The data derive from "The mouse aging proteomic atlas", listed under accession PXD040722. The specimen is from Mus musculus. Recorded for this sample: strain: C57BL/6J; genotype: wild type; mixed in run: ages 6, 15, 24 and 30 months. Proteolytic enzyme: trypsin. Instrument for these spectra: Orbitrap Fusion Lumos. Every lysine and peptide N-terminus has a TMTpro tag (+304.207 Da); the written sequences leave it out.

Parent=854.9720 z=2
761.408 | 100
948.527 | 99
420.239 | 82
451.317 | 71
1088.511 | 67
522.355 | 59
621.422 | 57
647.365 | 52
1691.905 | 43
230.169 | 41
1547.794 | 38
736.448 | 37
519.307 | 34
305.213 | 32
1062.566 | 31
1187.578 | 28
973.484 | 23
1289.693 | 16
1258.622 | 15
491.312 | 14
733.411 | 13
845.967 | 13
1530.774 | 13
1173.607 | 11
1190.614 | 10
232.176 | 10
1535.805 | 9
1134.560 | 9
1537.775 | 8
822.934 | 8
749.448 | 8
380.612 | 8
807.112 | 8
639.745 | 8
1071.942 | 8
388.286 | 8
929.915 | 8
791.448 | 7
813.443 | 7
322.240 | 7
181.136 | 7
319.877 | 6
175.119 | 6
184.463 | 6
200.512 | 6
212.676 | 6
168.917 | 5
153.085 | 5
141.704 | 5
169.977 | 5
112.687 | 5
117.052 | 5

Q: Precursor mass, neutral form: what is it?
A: 1707.929 Da, i.e. (m/z − 1.00728) × 2.

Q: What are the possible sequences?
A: DVQNPDDVAK (confidence 0.99)

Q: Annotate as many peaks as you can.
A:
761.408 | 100 b4
948.527 | 99 y6
420.239 | 82 b1
451.317 | 71 y1
1088.511 | 67 b7
522.355 | 59 y2
621.422 | 57 y3
647.365 | 52 b3
1691.905 | 43 none
230.169 | 41 none
1547.794 | 38 none
736.448 | 37 y4
519.307 | 34 b2
305.213 | 32 intact tag
1062.566 | 31 y7
1187.578 | 28 b8
973.484 | 23 b6
1289.693 | 16 y9
1258.622 | 15 b9
491.312 | 14 a2
733.411 | 13 a4
845.967 | 13 p-H2O^2
1530.774 | 13 none
1173.607 | 11 y8-NH3
1190.614 | 10 none
232.176 | 10 none
1535.805 | 9 none
1134.560 | 9 none
1537.775 | 8 none
822.934 | 8 none
749.448 | 8 none
380.612 | 8 none
807.112 | 8 none
639.745 | 8 none
1071.942 | 8 none
388.286 | 8 none
929.915 | 8 none
791.448 | 7 none
813.443 | 7 none
322.240 | 7 none
181.136 | 7 none
319.877 | 6 none
175.119 | 6 none
184.463 | 6 none
200.512 | 6 none
212.676 | 6 none
168.917 | 5 none
153.085 | 5 none
141.704 | 5 none
169.977 | 5 none
112.687 | 5 none
117.052 | 5 none